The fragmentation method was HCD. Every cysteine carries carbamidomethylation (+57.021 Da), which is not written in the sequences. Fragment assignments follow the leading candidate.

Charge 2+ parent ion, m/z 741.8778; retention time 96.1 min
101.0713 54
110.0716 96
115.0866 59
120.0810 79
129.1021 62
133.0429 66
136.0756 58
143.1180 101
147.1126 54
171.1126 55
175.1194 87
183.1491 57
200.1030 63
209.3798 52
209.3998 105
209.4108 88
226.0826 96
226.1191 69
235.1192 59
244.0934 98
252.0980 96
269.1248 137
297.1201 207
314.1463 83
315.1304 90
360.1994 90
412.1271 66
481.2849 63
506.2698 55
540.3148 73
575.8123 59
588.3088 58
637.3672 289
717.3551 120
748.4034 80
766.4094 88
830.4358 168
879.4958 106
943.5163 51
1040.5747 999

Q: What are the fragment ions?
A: y1 +R 175.1194 | y3 +NA 360.1994 | y5 +ID 588.3088 | y6 +Q[Deamidated] 717.3551 | y7 +L 830.4358 | y8 +I 943.5163 | y9 +P 1040.5747 | b2 +EN 244.0934 | b3 +A 315.1304 | b7 766.4094 | y10-H2O++ 575.8123 | b2-H2O 226.0826 | b3-H2O 297.1201 | b7-H2O 748.4034 | internal AQ 200.1030 | internal QP 226.1191 | internal NAQ 314.1463 | imm Q 101.0713

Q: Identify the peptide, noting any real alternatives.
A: ENAQPILQ[Deamidated]IDNAR (90%)

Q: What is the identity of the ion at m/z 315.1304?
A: Identity of m/z 315.1304: b3 - the first 3 residues (ENA), charge 1+.

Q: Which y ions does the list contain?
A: y1, y3, y5, y6, y7, y8 and y9.